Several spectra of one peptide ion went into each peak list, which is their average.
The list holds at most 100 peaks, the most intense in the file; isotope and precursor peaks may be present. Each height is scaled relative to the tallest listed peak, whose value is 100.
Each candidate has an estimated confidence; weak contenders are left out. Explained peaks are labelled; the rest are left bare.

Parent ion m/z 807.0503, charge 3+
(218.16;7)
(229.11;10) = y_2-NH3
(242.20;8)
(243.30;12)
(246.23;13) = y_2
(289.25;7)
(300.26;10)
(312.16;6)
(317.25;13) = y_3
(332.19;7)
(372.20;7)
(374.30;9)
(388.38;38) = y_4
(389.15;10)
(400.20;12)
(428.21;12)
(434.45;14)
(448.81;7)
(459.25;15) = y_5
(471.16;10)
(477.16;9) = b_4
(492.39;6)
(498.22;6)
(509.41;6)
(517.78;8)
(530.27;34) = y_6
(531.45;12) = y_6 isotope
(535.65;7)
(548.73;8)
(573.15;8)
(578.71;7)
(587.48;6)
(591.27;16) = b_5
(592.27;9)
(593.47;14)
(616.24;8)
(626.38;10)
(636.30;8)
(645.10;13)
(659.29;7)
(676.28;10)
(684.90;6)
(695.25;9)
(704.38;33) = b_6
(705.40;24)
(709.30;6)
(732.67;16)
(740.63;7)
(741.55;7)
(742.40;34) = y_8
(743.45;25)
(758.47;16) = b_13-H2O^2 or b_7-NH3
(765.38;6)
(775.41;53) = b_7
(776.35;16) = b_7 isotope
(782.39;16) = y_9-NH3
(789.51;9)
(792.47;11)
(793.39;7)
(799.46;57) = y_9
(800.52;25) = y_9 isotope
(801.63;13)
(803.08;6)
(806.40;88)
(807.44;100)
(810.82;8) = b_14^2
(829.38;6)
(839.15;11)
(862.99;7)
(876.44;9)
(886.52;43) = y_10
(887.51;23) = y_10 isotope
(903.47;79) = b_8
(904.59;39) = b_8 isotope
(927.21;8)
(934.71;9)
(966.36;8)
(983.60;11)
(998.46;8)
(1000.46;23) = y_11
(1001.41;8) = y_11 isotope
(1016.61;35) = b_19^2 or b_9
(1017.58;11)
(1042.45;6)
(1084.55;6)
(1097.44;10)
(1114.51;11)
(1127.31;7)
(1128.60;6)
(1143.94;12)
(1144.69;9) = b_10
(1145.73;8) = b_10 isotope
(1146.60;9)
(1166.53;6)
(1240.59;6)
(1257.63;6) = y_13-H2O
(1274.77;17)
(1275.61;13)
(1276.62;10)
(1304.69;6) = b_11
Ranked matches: {"QDL[Label:13C(6)]NNLAQLQC[Carbamidomethyl]DNSGPDAAAAAR": "98%"}
PTMs: a heavy SILAC label on L3 and carbamidomethylation on C11
Matched intensity: 46%
Bond coverage: 16 of 22

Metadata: The origin of the sample is Escherichia coli. Dissociation method: HCD. The fragment scans are low resolution (about ±0.5 m/z).